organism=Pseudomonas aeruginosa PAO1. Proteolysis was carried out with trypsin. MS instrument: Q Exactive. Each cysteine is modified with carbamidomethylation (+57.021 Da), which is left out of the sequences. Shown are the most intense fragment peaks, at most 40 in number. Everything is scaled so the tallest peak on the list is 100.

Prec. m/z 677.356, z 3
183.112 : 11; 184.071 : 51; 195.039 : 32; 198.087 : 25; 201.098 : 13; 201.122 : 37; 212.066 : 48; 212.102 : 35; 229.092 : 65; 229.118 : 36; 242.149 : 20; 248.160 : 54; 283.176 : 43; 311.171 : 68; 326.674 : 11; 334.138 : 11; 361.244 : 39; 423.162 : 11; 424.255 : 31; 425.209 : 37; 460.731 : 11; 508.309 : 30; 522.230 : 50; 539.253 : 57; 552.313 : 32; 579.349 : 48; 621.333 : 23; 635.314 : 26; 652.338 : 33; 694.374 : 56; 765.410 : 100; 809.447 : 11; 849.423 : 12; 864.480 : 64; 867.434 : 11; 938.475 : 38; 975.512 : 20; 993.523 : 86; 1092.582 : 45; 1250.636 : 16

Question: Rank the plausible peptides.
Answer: NNPGGVLQSAVEVADAFLTK
Estimated confidence: 0.99

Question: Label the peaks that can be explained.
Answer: 201.098 (a(2)), 201.122 (VE-CO internal), 212.066 (b(2)-NH3), 212.102 (NP internal), 229.092 (b(2)), 229.118 (VE internal), 242.149 (LQ internal), 248.160 (y(2)), 311.171 (PGGV internal), 334.138 (DAF internal), 361.244 (y(3)), 423.162 (b(5)-NH3), 424.255 (PGGVL internal), 508.309 (y(4)), 522.230 (b(6)-NH3), 539.253 (b(6)), 552.313 (PGGVLQ internal), 579.349 (y(5)), 635.314 (b(7)-NH3), 652.338 (b(7)), 694.374 (y(6)), 765.410 (y(7)), 849.423 (b(9)-H2O), 864.480 (y(8)), 867.434 (b(9)), 938.475 (b(10)), 975.512 (y(9)-H2O), 993.523 (y(9)), 1092.582 (y(10))

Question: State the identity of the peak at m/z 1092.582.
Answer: Peak m/z 1092.582 -> y(10): the last 10 residues (VEVADAFLTK), charge 1+.

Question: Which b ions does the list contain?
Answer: b2, b6, b7, b9 and b10.

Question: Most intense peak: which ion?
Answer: m/z 765.410 is assigned as y(7), that is, the last 7 residues (ADAFLTK), charge 1+.